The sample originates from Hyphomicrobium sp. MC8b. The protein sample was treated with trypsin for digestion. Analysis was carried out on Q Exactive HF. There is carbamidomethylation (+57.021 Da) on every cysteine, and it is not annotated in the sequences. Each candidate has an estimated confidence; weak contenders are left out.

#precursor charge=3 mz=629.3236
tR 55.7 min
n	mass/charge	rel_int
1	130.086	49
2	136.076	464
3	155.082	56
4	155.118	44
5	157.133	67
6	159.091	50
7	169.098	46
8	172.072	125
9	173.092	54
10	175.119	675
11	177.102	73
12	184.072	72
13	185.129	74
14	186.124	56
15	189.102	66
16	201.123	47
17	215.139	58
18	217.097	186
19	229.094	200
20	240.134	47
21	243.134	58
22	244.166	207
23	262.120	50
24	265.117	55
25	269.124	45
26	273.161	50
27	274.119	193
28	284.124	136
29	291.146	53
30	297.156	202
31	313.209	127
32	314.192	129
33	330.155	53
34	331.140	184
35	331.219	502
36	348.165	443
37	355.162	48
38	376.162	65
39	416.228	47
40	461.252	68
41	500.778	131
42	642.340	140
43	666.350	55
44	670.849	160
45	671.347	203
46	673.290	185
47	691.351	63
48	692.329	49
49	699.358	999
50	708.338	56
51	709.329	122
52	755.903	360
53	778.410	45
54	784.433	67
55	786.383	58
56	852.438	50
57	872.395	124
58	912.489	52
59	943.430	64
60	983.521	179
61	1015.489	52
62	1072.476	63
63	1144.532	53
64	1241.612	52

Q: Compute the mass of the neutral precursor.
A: With 1.00728 as the proton mass, (m/z − 1.00728) × 3 = 1884.949 Da.

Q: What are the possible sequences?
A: {"GGGGFLGGPGEAQIELDRR": 0.99}

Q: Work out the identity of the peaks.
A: 175.12 is y1+, 331.22 is y2+, 500.78 is y8++, 642.34 is y11++, 670.85 is y12++, 699.36 is y13++, 755.90 is y14++, 172.07 is b3+, 229.09 is b4+, 376.16 is b5+, 313.21 is y2-H2O+, 314.19 is y2-NH3+, 671.35 is y5-NH3+, 784.43 is y6-NH3+, 912.49 is y7-NH3+, 983.52 is y8-NH3+, 348.17 is a5+, 155.08 is int(GP), 215.14 is int(IE-CO), 243.13 is int(IE), 262.12 is int(GGF), 269.12 is int(GGPG), 284.12 is int(PGE), 355.16 is int(PGEA)

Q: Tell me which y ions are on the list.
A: y1, y2, y8, y11, y12, y13 and y14.

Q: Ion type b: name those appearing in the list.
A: b3, b4 and b5.